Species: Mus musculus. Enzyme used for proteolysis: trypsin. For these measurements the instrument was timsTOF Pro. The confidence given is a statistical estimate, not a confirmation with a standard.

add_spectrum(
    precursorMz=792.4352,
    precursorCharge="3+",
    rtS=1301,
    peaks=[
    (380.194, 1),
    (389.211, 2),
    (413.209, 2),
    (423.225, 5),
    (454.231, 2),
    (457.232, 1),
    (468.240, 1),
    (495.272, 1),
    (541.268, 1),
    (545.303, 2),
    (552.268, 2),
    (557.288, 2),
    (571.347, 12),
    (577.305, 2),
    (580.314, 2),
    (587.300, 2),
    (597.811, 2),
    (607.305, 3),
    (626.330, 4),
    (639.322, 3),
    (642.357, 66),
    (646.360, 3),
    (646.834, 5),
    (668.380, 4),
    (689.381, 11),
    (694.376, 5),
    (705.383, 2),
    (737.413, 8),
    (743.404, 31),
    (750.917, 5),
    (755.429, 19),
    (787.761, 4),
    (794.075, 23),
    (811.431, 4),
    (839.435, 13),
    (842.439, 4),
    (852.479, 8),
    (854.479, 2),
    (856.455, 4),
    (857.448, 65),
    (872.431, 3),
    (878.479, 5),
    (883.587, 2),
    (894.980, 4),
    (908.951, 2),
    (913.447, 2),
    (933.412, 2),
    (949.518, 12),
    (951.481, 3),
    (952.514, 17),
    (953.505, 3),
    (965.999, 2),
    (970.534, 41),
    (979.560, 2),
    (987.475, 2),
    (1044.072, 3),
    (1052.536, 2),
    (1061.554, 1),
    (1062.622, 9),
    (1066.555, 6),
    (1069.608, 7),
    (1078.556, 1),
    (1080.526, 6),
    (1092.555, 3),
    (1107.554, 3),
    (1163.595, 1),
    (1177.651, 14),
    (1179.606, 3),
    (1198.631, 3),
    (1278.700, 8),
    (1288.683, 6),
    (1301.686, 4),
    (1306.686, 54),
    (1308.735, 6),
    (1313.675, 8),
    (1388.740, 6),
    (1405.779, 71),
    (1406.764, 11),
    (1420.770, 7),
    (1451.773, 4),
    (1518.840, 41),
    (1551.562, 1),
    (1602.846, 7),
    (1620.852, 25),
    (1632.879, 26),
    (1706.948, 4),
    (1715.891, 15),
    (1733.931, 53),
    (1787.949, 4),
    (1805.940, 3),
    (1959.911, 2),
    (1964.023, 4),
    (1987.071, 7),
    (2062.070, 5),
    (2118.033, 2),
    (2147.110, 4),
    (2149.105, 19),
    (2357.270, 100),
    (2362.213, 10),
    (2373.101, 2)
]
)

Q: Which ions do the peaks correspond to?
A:
y3: 389.21
internal PPID: 423.23
internal IDEV: 457.23
y5: 545.30
internal PPIDE: 552.27
b5: 571.35
b11-H2O 2+: 580.31
internal PSPPID: 607.31
y6: 642.36
b13-H2O 2+: 694.38
b7-H2O: 737.41
y7: 743.40
b14-H2O 2+: 750.92
b7: 755.43
y8-H2O: 839.44
b8: 852.48
y8: 857.45
b9: 949.52
y9-H2O: 952.51
y9-NH3: 953.51
y9: 970.53
b10: 1062.62
y20-NH3 2+: 1066.56
y10: 1069.61
b21-NH3 2+: 1092.56
b11: 1177.65
y11: 1198.63
a12: 1278.70
b12-H2O: 1288.68
b12: 1306.69
y12: 1313.68
b13-NH3: 1388.74
b13: 1405.78
b14: 1518.84
y15-H2O: 1602.85
y15: 1620.85
b15: 1632.88
b16-H2O: 1715.89
b16: 1733.93
y17-NH3: 1787.95
b19: 1987.07
y19: 2062.07
y20: 2149.11

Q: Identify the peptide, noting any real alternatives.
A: LLSKEPSPPIDEVINTPGVVDR (secure)

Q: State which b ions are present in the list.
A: b5, b7, b8, b9, b10, b11, b12, b13, b14, b15, b16 and b19.

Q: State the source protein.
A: Importin subunit alpha-7 (Kpna6, O35345), residues 107 to 128.

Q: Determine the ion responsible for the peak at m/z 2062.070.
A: m/z 2062.070 corresponds to y19, i.e. the last 19 residues (KEPSPPIDEVINTPGVVDR), charge 1+.

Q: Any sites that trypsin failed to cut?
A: Cleavage was missed after K4, for a total of 1.